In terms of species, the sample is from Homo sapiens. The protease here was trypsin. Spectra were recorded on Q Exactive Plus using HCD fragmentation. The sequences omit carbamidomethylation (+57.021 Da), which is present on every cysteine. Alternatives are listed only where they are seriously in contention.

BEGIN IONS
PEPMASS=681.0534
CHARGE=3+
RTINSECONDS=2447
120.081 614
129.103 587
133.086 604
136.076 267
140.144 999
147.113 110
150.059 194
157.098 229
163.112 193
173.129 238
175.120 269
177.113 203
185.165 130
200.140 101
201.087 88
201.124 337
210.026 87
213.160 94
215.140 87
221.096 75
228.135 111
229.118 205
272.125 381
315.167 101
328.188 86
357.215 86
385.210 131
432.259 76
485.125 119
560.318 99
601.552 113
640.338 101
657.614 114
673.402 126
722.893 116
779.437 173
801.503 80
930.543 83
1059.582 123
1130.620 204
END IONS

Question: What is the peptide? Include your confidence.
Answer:
#1 GVDLVLNSLAEEKLQASVR, probability 90%

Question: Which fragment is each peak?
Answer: y1 at 175.120, y4 at 432.259, y5 at 560.318, y6 at 673.402, y7 at 801.503, y8 at 930.543, y9 at 1059.582, y10 at 1130.620, y13 2+ at 722.893, y14 2+ at 779.437, b2 at 157.098, b3 at 272.125, b4 at 385.210, a2 at 129.103, a4 at 357.215, internal LNS at 315.167, internal VDL at 328.188

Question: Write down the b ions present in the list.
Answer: b2, b3 and b4.